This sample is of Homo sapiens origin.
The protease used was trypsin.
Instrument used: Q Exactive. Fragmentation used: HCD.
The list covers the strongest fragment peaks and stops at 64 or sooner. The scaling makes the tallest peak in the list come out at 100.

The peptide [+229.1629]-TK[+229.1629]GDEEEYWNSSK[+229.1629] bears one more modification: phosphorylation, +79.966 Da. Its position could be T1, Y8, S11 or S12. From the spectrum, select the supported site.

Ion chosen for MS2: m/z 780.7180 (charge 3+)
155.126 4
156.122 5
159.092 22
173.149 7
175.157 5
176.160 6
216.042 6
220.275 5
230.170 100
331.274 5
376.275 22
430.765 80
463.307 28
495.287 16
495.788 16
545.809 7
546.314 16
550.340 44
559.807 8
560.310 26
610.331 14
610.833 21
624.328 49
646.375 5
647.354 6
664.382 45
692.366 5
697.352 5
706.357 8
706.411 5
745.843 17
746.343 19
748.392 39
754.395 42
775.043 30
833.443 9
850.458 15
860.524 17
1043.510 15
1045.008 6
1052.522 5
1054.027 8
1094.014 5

Ion(s) y3 at 550.340, y4 at 664.382 and b8²⁺ at 745.843: match for Y8, no match for S11. ion(s): y2 at 463.307, y3 at 550.340 and y4 at 664.382 | fits: Y8 | does not fit: S12. The fragment evidence, b4²⁺ at 430.765, b7²⁺ at 624.328 and b4 at 860.524, agrees with Y8 but not with T1. The modification is on Y8: [+229.1629]-TK[+229.1629]GDEEEY[+79.9663]WNSSK[+229.1629].

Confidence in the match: secure, 99%
Explained peaks: 159.092 imm. W, 216.042 imm. Y(ph), 230.170 whole tag, 376.275 y1, 430.765 b4²⁺, 463.307 y2, 495.287 b5²⁺, 495.788 b5²⁺ 13C, 550.340 y3, 559.807 b6²⁺, 624.328 b7²⁺, 646.375 y4-H2O, 647.354 y4-NH3, 664.382 y4, 745.843 b8²⁺, 746.343 b8²⁺ 13C, 775.043 precursor-NH3³⁺, 850.458 y5, 860.524 b4